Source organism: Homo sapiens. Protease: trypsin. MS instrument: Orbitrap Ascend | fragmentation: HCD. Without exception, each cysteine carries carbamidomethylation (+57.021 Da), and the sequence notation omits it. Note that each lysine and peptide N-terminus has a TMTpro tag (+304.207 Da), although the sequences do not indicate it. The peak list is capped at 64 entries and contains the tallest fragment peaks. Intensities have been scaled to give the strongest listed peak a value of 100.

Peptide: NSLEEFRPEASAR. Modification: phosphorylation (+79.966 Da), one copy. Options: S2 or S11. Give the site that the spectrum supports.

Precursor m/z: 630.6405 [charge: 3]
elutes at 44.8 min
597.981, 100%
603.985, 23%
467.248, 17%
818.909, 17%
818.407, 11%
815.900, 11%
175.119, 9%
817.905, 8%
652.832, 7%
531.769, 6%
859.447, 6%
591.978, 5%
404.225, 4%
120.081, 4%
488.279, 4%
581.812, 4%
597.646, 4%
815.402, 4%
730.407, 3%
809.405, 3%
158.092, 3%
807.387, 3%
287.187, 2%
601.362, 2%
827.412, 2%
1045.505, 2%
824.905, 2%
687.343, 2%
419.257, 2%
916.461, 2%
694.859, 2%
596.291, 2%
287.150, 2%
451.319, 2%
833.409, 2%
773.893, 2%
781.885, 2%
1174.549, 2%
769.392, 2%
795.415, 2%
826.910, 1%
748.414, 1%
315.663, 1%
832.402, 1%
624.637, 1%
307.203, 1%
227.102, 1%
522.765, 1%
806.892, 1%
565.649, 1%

S2 accounts for y8++ at 467.248, y9++ at 531.769 and y11++ at 652.832, which S11 cannot do. S2 bears the modification, and the peptide is NS(+79.97)LEEFRPEASAR.

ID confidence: very high, 99%
Peak assignments: 120.08 (immonium F); 158.09 (y1-NH3); 175.12 (y1); 227.10 (PE internal); 315.66 (y6++); 404.23 (y4); 419.26 (b1); 467.25 (y8++); 488.28 (b2-H3PO4); 522.77 (y9-H2O++); 531.77 (y9++); 581.81 (b7-H3PO4++); 596.29 (y10++); 597.98 (prec-H3PO4+++); 601.36 (b3-H3PO4); 624.64 (prec-H2O+++); 652.83 (y11++); 687.34 (y12-H3PO4++); 694.86 (b9-H3PO4++); 730.41 (b4-H3PO4); 769.39 (y7-NH3); 773.89 (b11-H3PO4++); 809.41 (b12-H3PO4++); 859.45 (b5-H3PO4); 916.46 (y8-NH3); 1045.51 (y9-NH3); 1174.55 (y10-NH3)